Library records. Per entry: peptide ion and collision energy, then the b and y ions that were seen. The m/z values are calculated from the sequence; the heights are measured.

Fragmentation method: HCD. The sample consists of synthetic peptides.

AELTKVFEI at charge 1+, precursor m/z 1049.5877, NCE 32
mz[201.087] = 290 b2
mz[314.171] = 248 b3
mz[415.219] = 541 b4
mz[543.314] = 205 b5
mz[635.376] = 165 y5
mz[642.382] = 999 b6
mz[736.424] = 78 y6
mz[789.451] = 263 b7
mz[918.493] = 165 b8

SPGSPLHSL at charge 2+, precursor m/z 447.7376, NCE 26
mz[110.071] = 46 imm(H)
mz[132.102] = 13 y1
mz[185.092] = 246 b2
mz[219.134] = 102 y2
mz[242.114] = 114 b3
mz[283.668] = 41 y5 2+
mz[327.184] = 9 y6 2+
mz[329.146] = 135 b4
mz[338.674] = 146 b7 2+
mz[355.695] = 3 y7 2+
mz[356.193] = 146 y3
mz[382.190] = 79 b8 2+
mz[404.222] = 999 y8 2+
mz[426.198] = 3 b5
mz[469.277] = 25 y4
mz[539.282] = 31 b6
mz[566.330] = 341 y5
mz[653.362] = 106 y6
mz[676.341] = 35 b7
mz[710.383] = 443 y7
mz[763.373] = 6 b8
mz[807.436] = 36 y8

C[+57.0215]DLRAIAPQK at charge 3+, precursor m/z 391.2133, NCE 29
mz[147.113] = 509 y1
mz[186.616] = 185 y3 2+
mz[222.134] = 28 y4 2+
mz[273.129] = 242 b4 2+
mz[275.171] = 158 y2
mz[276.065] = 174 b2
mz[308.647] = 175 b5 2+
mz[365.189] = 117 b6 2+
mz[372.224] = 999 y3
mz[392.245] = 61 y7 2+
mz[400.708] = 114 b7 2+
mz[443.261] = 493 y4
mz[448.787] = 619 y8 2+
mz[506.301] = 441 y9 2+
mz[545.250] = 94 b4
mz[616.287] = 482 b5
mz[627.382] = 41 y6
mz[729.371] = 243 b6
mz[800.408] = 574 b7

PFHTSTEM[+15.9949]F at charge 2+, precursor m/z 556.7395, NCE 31
mz[166.086] = 750 y1
mz[245.128] = 138 b2
mz[313.122] = 694 y2
mz[336.161] = 74 b6 2+
mz[382.187] = 495 b3
mz[400.682] = 520 b7 2+
mz[474.200] = 324 b8 2+
mz[483.235] = 316 b4
mz[570.267] = 114 b5
mz[671.315] = 154 b6
mz[800.357] = 999 b7
mz[947.393] = 243 b8
mz[1015.419] = 71 y8

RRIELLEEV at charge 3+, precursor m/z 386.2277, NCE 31
mz[118.086] = 744 y1
mz[157.108] = 62 b2 2+
mz[278.172] = 741 b4 2+
mz[334.714] = 569 b5 2+
mz[391.256] = 668 b6 2+
mz[455.777] = 999 b7 2+
mz[520.298] = 416 b8 2+
mz[668.420] = 147 b5
mz[781.504] = 94 b6

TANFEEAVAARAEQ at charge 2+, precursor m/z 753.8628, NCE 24
mz[147.076] = 325 y1
mz[173.092] = 178 b2
mz[276.119] = 72 y2
mz[287.135] = 352 b3
mz[347.156] = 94 y3
mz[408.222] = 3 y8 2+
mz[434.203] = 225 b4
mz[503.257] = 325 y4
mz[537.265] = 7 y10 2+
mz[563.246] = 161 b5
mz[574.294] = 457 y5
mz[580.788] = 19 b11 2+
mz[610.799] = 14 y11 2+
mz[616.307] = 24 b12 2+
mz[645.331] = 999 y6
mz[667.820] = 45 y12 2+
mz[680.828] = 54 b13 2+
mz[692.289] = 104 b6
mz[703.339] = 3 y13 2+
mz[744.400] = 484 y7
mz[763.326] = 135 b7
mz[815.437] = 439 y8
mz[862.394] = 90 b8
mz[933.431] = 54 b9
mz[944.480] = 397 y9
mz[1004.468] = 26 b10
mz[1073.522] = 320 y10
mz[1160.569] = 67 b11
mz[1220.591] = 142 y11
mz[1231.607] = 50 b12
mz[1334.634] = 56 y12
mz[1360.649] = 95 b13

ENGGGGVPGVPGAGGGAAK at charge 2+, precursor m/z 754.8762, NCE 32
mz[147.113] = 6 y1
mz[218.150] = 7 y2
mz[244.093] = 17 b2
mz[301.114] = 10 b3
mz[343.185] = 10 y9 2+
mz[346.208] = 11 y4
mz[358.136] = 9 b4
mz[403.230] = 28 y5
mz[460.251] = 53 y6
mz[469.756] = 33 y12 2+
mz[472.179] = 21 b6
mz[531.289] = 25 y7
mz[571.247] = 37 b7
mz[588.310] = 27 y8
mz[685.363] = 646 y9
mz[784.431] = 32 y10
mz[824.390] = 25 b10
mz[841.453] = 42 y11
mz[938.505] = 999 y12
mz[1037.574] = 19 y13
mz[1094.595] = 14 y14
mz[1151.617] = 9 y15
mz[1208.638] = 10 y16
mz[1265.660] = 13 y17

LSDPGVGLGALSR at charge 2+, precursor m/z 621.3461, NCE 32
mz[175.119] = 33 y1
mz[201.123] = 58 b2
mz[262.151] = 35 y2
mz[316.150] = 76 b3
mz[375.235] = 40 y3
mz[386.737] = 4 y8 2+
mz[413.203] = 7 b4
mz[446.272] = 43 y4
mz[463.775] = 870 y10 2+
mz[470.225] = 38 b5
mz[503.294] = 328 y5
mz[521.288] = 57 y11 2+
mz[569.293] = 94 b6
mz[616.378] = 128 y6
mz[626.314] = 28 b7
mz[673.399] = 999 y7
mz[739.398] = 17 b8
mz[772.468] = 166 y8
mz[796.420] = 4 b9
mz[829.489] = 279 y9
mz[867.457] = 4 b10
mz[926.542] = 644 y10
mz[1041.569] = 80 y11
mz[1128.601] = 61 y12

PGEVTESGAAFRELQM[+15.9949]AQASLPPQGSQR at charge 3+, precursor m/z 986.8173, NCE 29
mz[155.081] = 128 b2
mz[175.119] = 80 y1
mz[284.124] = 320 b3
mz[383.193] = 268 b4
mz[385.201] = 245 y7 2+
mz[613.283] = 79 b6
mz[672.342] = 130 y6
mz[769.395] = 999 y7
mz[828.373] = 71 b9
mz[860.404] = 64 b16 2+
mz[882.479] = 75 y8
mz[895.923] = 80 b17 2+
mz[959.952] = 149 b18 2+
mz[969.511] = 251 y9
mz[995.470] = 138 b19 2+
mz[1038.986] = 126 b20 2+
mz[1040.548] = 202 y10
mz[1130.069] = 181 y21 2+
mz[1168.607] = 125 y11
mz[1173.585] = 141 y22 2+
mz[1238.106] = 133 y23 2+
mz[1239.644] = 90 y12
mz[1256.610] = 98 b24 2+
mz[1288.630] = 260 y24 2+

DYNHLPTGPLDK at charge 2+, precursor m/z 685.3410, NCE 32
mz[147.113] = 208 y1
mz[262.140] = 241 y2
mz[279.098] = 67 b2
mz[375.224] = 19 y3
mz[393.140] = 19 b3
mz[449.706] = 18 b8 2+
mz[472.277] = 117 y4
mz[489.274] = 57 y9 2+
mz[529.298] = 185 y5
mz[530.199] = 419 b4
mz[546.296] = 59 y10 2+
mz[627.828] = 21 y11 2+
mz[630.346] = 77 y6
mz[643.283] = 342 b5
mz[727.398] = 999 y7
mz[840.483] = 247 y8
mz[898.405] = 66 b8
mz[977.541] = 73 y9
mz[1108.542] = 57 b10
mz[1223.569] = 45 b11

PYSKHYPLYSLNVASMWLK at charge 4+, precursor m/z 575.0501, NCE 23
mz[147.113] = 52 y1
mz[260.197] = 22 y2
mz[261.123] = 15 b2
mz[332.678] = 18 y5 2+
mz[368.197] = 58 y6 2+
mz[388.690] = 13 b6 2+
mz[417.731] = 19 y7 2+
mz[446.276] = 47 y3
mz[474.752] = 14 y8 2+
mz[488.582] = 188 b12 3+
mz[493.758] = 14 b8 2+
mz[521.605] = 40 b13 3+
mz[545.284] = 37 b14 3+
mz[577.317] = 122 y4
mz[618.806] = 219 b10 2+
mz[664.349] = 602 y5
mz[675.348] = 283 b11 2+
mz[732.370] = 999 b12 2+
mz[735.386] = 537 y6
mz[776.373] = 20 b6
mz[781.904] = 319 b13 2+
mz[834.454] = 101 y7
mz[948.497] = 43 y8
mz[1019.498] = 15 b17 2+

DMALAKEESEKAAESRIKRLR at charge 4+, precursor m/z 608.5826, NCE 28
mz[175.119] = 78 y1
mz[247.075] = 275 b2
mz[318.112] = 302 b3
mz[431.196] = 68 b4
mz[443.281] = 91 y11 3+
mz[464.812] = 220 y7 2+
mz[486.295] = 26 y12 3+
mz[502.233] = 41 b5
mz[515.306] = 74 y13 3+
mz[558.320] = 95 y14 3+
mz[564.852] = 75 y9 2+
mz[600.370] = 214 y10 2+
mz[601.334] = 165 y15 3+
mz[644.032] = 308 y16 3+
mz[664.418] = 57 y11 2+
mz[667.711] = 764 y17 3+
mz[705.406] = 511 y18 3+
mz[729.085] = 999 y19 3+
mz[752.353] = 38 b14 2+
mz[772.455] = 47 y13 2+
mz[836.976] = 43 y14 2+
mz[888.413] = 26 b8
mz[901.498] = 95 y15 2+

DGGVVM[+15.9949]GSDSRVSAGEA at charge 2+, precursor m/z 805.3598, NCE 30
mz[173.056] = 60 b2
mz[219.098] = 36 y2
mz[230.077] = 787 b3
mz[276.119] = 79 y3
mz[329.146] = 999 b4
mz[347.156] = 60 y4
mz[428.214] = 231 b5
mz[434.188] = 43 y5
mz[489.728] = 5 y10 2+
mz[533.257] = 22 y6
mz[539.235] = 17 b11 2+
mz[575.249] = 102 b6
mz[588.769] = 12 b12 2+
mz[591.756] = 58 y12 2+
mz[632.271] = 61 b7
mz[632.285] = 61 b13 2+
mz[641.291] = 138 y13 2+
mz[667.804] = 7 b14 2+
mz[689.358] = 54 y7
mz[696.315] = 18 b15 2+
mz[719.303] = 14 b8
mz[760.836] = 18 b16 2+
mz[776.390] = 255 y8
mz[834.330] = 6 b9
mz[891.417] = 111 y9
mz[978.449] = 126 y10
mz[1035.470] = 772 y11
mz[1077.463] = 43 b11
mz[1176.531] = 59 b12
mz[1182.505] = 596 y12
mz[1263.563] = 79 b13
mz[1281.574] = 286 y13
mz[1334.600] = 40 b14
mz[1391.622] = 22 b15